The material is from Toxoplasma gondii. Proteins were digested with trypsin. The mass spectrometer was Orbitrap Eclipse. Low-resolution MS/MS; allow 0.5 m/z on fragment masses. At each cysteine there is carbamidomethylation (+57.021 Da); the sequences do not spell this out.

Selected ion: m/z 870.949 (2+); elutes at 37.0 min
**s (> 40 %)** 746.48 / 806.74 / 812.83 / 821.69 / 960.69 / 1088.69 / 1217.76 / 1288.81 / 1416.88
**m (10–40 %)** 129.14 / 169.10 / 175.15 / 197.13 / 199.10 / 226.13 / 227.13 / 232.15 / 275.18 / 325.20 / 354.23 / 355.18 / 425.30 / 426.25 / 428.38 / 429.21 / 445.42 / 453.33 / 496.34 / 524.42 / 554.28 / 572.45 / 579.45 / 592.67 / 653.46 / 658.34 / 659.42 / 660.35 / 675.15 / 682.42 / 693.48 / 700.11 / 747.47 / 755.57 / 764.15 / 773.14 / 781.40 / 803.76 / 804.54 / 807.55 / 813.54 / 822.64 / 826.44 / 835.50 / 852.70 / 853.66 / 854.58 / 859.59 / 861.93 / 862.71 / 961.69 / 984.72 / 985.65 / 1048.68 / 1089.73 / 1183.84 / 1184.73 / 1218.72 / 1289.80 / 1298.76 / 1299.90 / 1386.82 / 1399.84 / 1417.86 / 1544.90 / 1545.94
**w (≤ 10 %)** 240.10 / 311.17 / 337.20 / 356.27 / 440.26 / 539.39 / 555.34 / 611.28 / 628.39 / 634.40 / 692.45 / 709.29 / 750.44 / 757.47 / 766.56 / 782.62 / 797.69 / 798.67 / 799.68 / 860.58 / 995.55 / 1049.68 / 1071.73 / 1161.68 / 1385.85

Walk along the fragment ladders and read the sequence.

For the precursor at m/z 870.949 in charge state 2+, the neutral mass is 1739.883 Da.

Starting from water plus a proton (19.018), the y series reads from the C-terminus:
y1 175.15: +156.13 = R
y2 232.15: +57.00 = G
y4 428.38: +196.23 = tentatively P + V, order unknown
y6 572.45: +144.07 = tentatively G + S, order unknown
y7 659.42: +86.97 = S
y8 746.48: +87.06 = S
y9 859.59: +113.11 = L/I
y10 960.69: +101.10 = T
y11 1088.69: +128.00 = K/Q
y12 1217.76: +129.07 = E
y13 1288.81: +71.05 = A
y14 1416.88: +128.07 = K/Q
y15 1544.90: +128.02 = K/Q
From the last y ion to the intact peptide (MH+): 195.99 = tentatively P + V, order unknown

b series, N-terminal residue first, counted from a proton (1.007):
b2 197.13: +196.12 = tentatively P + V, order unknown
b3 325.20: +128.07 = K/Q
b4 453.33: +128.13 = K/Q
b5 524.42: +71.09 = A
b6 653.46: +129.04 = E
b7 781.40: +127.94 = K/Q
b9 995.55: +214.15 = tentatively D + V, or L/I + T, order unknown

Sequence with mass gaps: <gap 196.12>(K/Q)(K/Q)AE(K/Q)TLSS<gap 144.07><gap 196.23>GR. Read L as L or I.

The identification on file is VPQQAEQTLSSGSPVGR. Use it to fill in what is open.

Gap 196.12 -> VP (196.121)
Gap 144.07 -> GS (144.053)
Gap 196.23 -> PV (196.121)
Whole peptide: calculated 1739.880 Da, measured 1739.883.

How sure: 0.99
Labelled peaks:
- y1, 175.15
- b2, 197.13
- y2, 232.15
- b3, 325.20
- a4, 425.30
- y4, 428.38
- b4, 453.33
- a5, 496.34
- b5, 524.42
- y6, 572.45
- b6, 653.46
- y7, 659.42
- y7 iso1, 660.35
- y8, 746.48
- y8 iso1, 747.47
- y15^2+, 773.14
- b7, 781.40
- y16^2+, 821.69
- y9, 859.59
- y9 iso1, 860.58
- precursor-H2O^2+, 861.93
- y10, 960.69
- y10 iso1, 961.69
- b9, 995.55
- y11, 1088.69
- y11 iso1, 1089.73
- y12, 1217.76
- y12 iso1, 1218.72
- y13, 1288.81
- y13 iso1, 1289.80
- y14-NH3, 1399.84
- y14, 1416.88
- y14 iso1, 1417.86
- y15, 1544.90
- y15 iso1, 1545.94